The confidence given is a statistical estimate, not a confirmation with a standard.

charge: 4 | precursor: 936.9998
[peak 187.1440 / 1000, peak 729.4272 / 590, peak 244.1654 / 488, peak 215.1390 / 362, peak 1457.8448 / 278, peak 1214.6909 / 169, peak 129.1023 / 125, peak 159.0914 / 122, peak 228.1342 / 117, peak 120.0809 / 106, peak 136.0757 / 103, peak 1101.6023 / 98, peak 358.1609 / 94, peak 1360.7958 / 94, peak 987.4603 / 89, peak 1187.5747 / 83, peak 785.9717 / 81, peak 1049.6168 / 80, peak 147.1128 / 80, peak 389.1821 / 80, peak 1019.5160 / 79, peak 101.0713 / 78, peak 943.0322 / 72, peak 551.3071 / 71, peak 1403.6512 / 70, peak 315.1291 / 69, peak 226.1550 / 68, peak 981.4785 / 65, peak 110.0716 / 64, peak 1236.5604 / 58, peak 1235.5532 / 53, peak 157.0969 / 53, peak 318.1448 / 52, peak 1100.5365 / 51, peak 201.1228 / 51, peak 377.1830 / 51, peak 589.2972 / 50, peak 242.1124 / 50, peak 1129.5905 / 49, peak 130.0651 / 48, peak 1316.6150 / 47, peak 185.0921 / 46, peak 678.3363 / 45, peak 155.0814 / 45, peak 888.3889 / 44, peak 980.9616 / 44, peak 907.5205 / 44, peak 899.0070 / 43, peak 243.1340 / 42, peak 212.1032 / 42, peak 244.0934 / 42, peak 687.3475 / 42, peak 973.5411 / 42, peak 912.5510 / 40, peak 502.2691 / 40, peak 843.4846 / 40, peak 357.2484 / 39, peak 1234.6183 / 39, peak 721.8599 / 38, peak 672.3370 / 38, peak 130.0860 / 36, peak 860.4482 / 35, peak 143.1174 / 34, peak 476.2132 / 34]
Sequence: TISPGYAITIHNGTFTWAQDLPPTLHSLNIQIPK
Certainty: fairly high
Molecular formula: C173H266N44O49
Theoretical neutral mass: 3743.9675 Da
Bond coverage: 12 of 33
Measured neutral mass: 3743.970 Da
Stretches of unproven order: T1-I2, S3-W17, P23-L25, S27-Q31
Marked peaks:
[peak 187.1440 / 1000 = a(2), peak 729.4272 / 590 = y(13)++, peak 244.1654 / 488 = y(2), peak 215.1390 / 362 = b(2), peak 1457.8448 / 278 = y(13), peak 1214.6909 / 169 = ?, peak 129.1023 / 125 = y(1)-H2O, peak 159.0914 / 122 = W immonium, peak 228.1342 / 117 = internal-LN, peak 120.0809 / 106 = F immonium, peak 136.0757 / 103 = Y immonium, peak 1101.6023 / 98 = ?, peak 358.1609 / 94 = ?, peak 1360.7958 / 94 = y(12), peak 987.4603 / 89 = ?, peak 1187.5747 / 83 = ?, peak 785.9717 / 81 = y(14)++, peak 1049.6168 / 80 = y(9), peak 147.1128 / 80 = y(1), peak 389.1821 / 80 = internal-PGYA, peak 1019.5160 / 79 = ?, peak 101.0713 / 78 = Q immonium, peak 943.0322 / 72 = y(17)++, peak 551.3071 / 71 = ?, peak 1403.6512 / 70 = ?, peak 315.1291 / 69 = internal-AQD, peak 226.1550 / 68 = y(2)-H2O, peak 981.4785 / 65 = ?, peak 110.0716 / 64 = H immonium, peak 1236.5604 / 58 = ?, peak 1235.5532 / 53 = ?, peak 157.0969 / 53 = internal-SP-CO, peak 318.1448 / 52 = internal-PGY, peak 1100.5365 / 51 = ?, peak 201.1228 / 51 = internal-IS, peak 377.1830 / 51 = ?, peak 589.2972 / 50 = ?, peak 242.1124 / 50 = internal-SPG, peak 1129.5905 / 49 = ?, peak 130.0651 / 48 = ?, peak 1316.6150 / 47 = ?, peak 185.0921 / 46 = internal-SP, peak 678.3363 / 45 = ?, peak 155.0814 / 45 = internal-PG, peak 888.3889 / 44 = ?, peak 980.9616 / 44 = ?, peak 907.5205 / 44 = y(16)++, peak 899.0070 / 43 = y(16)-NH3++, peak 243.1340 / 42 = ?, peak 212.1032 / 42 = ?, peak 244.0934 / 42 = internal-QD, peak 687.3475 / 42 = ?, peak 973.5411 / 42 = ?, peak 912.5510 / 40 = y(8), peak 502.2691 / 40 = internal-PGYAI, peak 843.4846 / 40 = y(15)++, peak 357.2484 / 39 = y(3), peak 1234.6183 / 39 = ?, peak 721.8599 / 38 = ?, peak 672.3370 / 38 = b(7)-H2O, peak 130.0860 / 36 = y(1)-NH3, peak 860.4482 / 35 = ?, peak 143.1174 / 34 = ?, peak 476.2132 / 34 = ?]
Likely also present: LEDLSESIVNDFAYMK [z=2] - b(2) 243.1340; b(3) 358.1609; y(7) 888.3889; y(8) 987.4603; y(10) 1187.5747; y(11) 1316.6150; y(12) 1403.6512

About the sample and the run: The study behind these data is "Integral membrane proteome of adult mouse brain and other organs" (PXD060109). Material from Mus musculus was analysed. Sample conditions: genotype: wild type; material: intestine; extract: integral membrane fraction (carbonate-extracted); time: adult. Digest: trypsin.